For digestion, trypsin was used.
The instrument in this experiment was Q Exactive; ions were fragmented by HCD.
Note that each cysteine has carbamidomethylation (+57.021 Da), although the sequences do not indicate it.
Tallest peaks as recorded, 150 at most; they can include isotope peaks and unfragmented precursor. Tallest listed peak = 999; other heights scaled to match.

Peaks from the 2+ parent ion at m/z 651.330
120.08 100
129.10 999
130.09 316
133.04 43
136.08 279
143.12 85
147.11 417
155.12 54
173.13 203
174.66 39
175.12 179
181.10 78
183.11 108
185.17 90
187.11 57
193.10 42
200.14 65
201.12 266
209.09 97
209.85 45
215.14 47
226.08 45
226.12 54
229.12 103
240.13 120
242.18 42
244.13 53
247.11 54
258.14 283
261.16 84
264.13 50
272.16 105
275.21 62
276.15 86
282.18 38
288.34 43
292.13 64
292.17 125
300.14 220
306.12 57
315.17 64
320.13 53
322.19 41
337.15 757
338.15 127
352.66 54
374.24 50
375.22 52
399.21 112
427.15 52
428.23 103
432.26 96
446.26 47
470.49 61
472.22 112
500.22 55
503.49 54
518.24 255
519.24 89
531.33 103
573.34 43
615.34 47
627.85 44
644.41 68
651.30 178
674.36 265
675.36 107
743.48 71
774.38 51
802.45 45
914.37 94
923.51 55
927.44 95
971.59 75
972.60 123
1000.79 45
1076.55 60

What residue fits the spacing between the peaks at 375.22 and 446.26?
A gap of 71.04 fits alanine (A), residue mass 71.04.

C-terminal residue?
Lysine, i.e. K.

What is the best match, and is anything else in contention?
(pyro)-QPQYKPMAVEK
Confidence in the match: secure

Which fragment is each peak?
[(129.10, "y1-H2O"), (130.09, "y1-NH3"), (136.08, "Imm-Y"), (147.11, "y1"), (181.10, "a2"), (209.09, "b2"), (258.14, "y2-H2O"), (276.15, "y2"), (300.14, "internal PMA"), (320.13, "b3-NH3"), (337.15, "b3"), (338.15, "b3 isotope"), (375.22, "y3"), (399.21, "internal PMAV"), (428.23, "internal KPMA"), (446.26, "y4"), (472.22, "a4"), (500.22, "b4"), (674.36, "y6"), (802.45, "y7"), (927.44, "b8"), (1076.55, "y9-NH3")]

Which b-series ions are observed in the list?
b2, b3, b4 and b8.

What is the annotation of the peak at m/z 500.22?
m/z 500.22 is labelled b4, which refers to the first 4 residues (QPQY), charge 1+.

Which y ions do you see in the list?
y1, y2, y3, y4, y6 and y7.

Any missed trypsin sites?
No.